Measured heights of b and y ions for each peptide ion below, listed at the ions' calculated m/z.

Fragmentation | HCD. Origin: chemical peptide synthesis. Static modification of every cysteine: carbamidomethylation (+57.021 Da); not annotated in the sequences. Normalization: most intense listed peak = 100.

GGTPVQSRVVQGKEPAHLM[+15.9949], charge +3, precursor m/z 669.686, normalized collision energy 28
115.050 [1] (b2)
166.053 [17] (y1)
216.098 [22] (b3)
279.137 [17] (y2)
313.151 [2] (b4)
392.209 [1] (b8++)
412.219 [3] (b5)
416.196 [4] (y3)
421.215 [3] (y7++)
441.743 [5] (b9++)
449.726 [6] (y8++)
491.277 [4] (b10++)
513.755 [7] (y9++)
555.307 [4] (b11++)
563.290 [3] (y10++)
584.286 [23] (y5)
647.865 [3] (b13++)
690.874 [3] (y12++)
712.386 [13] (b14++)
713.329 [11] (y6)
734.390 [17] (y13++)
783.411 [2] (b8)
796.431 [4] (b16++)
798.420 [38] (y14++)
841.424 [2] (y7)
847.954 [21] (y15++)
864.961 [26] (b17++)
882.479 [4] (b9)
896.480 [100] (y16++)
898.445 [14] (y8)
921.503 [6] (b18++)
981.548 [6] (b10)
1026.504 [5] (y9)
1109.606 [2] (b11)
1166.628 [2] (b12)

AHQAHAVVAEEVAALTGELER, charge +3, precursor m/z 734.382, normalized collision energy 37
175.119 [30] (y1)
209.103 [15] (b2)
273.133 [5] (b5++)
304.162 [3] (y2)
308.651 [19] (b6++)
337.162 [5] (b3)
358.185 [33] (b7++)
407.720 [33] (b8++)
417.246 [13] (y3)
443.238 [30] (b9++)
507.759 [53] (b10++)
545.258 [12] (b5)
546.288 [4] (y4)
572.281 [100] (b11++)
603.310 [57] (y5)
616.295 [24] (b6)
621.815 [22] (b12++)
657.333 [9] (b13++)
704.357 [69] (y6)
715.363 [38] (b7)
814.432 [33] (b8)
817.441 [48] (y7)
885.469 [24] (b9)
888.479 [58] (y8)
959.516 [75] (y9)
1014.512 [16] (b10)
1058.584 [19] (y10)
1143.554 [36] (b11)
1187.627 [4] (y11)

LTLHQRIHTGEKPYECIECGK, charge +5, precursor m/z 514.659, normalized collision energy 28
147.113 [24] (y1)
204.134 [19] (y2)
215.139 [46] (b2)
364.165 [73] (y3)
493.208 [100] (y4)
601.988 [46] (b15+++)
606.292 [46] (y5)
655.332 [93] (b16+++)
702.335 [17] (y17+++)
735.324 [16] (y12++)
748.021 [18] (y18+++)
766.322 [24] (y6)

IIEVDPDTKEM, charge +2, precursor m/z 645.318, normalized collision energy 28
150.058 [11] (y1)
227.175 [100] (b2)
279.101 [3] (y2)
356.218 [66] (b3)
360.665 [9] (y6++)
407.196 [10] (y3)
418.179 [4] (y7++)
455.286 [11] (b4)
467.713 [1] (y8++)
508.244 [17] (y4)
532.234 [4] (y9++)
570.313 [15] (b5)
570.793 [3] (b10++)
588.776 [6] (y10++)
623.271 [5] (y5)
720.323 [97] (y6)
782.393 [1] (b7)
835.350 [44] (y7)
883.441 [2] (b8)
934.419 [37] (y8)
1011.536 [2] (b9)
1063.461 [95] (y9)
1140.578 [7] (b10)
1176.545 [10] (y10)

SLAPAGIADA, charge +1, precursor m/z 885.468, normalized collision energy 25
201.123 [1] (b2)
205.082 [1] (y2)
272.160 [2] (b3)
276.119 [1] (y3)
369.213 [2] (b4)
389.203 [1] (y4)
440.250 [4] (b5)
446.225 [3] (y5)
497.272 [12] (b6)
517.262 [1] (y6)
610.356 [32] (b7)
614.314 [100] (y7)
681.393 [13] (b8)
685.352 [22] (y8)
796.420 [7] (b9)